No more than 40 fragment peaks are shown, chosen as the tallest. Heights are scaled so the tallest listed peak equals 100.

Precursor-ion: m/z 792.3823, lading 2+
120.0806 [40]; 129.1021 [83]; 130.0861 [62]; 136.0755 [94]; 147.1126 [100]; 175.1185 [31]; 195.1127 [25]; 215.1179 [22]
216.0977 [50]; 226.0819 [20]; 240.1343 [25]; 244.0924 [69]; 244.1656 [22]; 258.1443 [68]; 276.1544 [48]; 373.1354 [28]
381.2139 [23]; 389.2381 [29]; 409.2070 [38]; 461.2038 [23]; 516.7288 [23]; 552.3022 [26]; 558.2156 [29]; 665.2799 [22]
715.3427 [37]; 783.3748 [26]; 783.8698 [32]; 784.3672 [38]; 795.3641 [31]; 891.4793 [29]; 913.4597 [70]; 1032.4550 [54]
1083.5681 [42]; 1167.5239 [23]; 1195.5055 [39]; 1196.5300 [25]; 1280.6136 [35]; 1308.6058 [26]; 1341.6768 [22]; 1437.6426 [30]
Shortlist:
1. NEEQGIPLEYLEK with a sodium ion in place of a proton (+21.982 Da); the site is not settled (prob. 90%)
Protein: Deoxycytidine kinase (DCK, P27707)
Protein's organism: Homo sapiens
Fragment annotation:
  147.11 y1
  136.08 imm Y
  129.10 y1-H2O
  913.46 y7
  244.09 b2
  258.14 y2-H2O
  130.09 y1-NH3
  1032.46 b9
  216.10 a2
  276.15 y2
  1083.57 y9
  784.37 precursor-NH3(2+) iso1
  1280.61 a11
  783.87 precursor-NH3(2+)
  1437.64 b12
  558.22 b5
  389.24 y3
  373.14 b3
  783.37 precursor-H2O(2+)
  552.30 y4
  1308.61 b11
  226.08 b2-H2O

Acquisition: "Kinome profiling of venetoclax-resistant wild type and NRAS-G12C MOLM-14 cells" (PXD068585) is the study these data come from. Source species: Homo sapiens. The protein sample was treated with trypsin for digestion. The mass spectrometer used was Q Exactive HF, with HCD as the fragmentation method.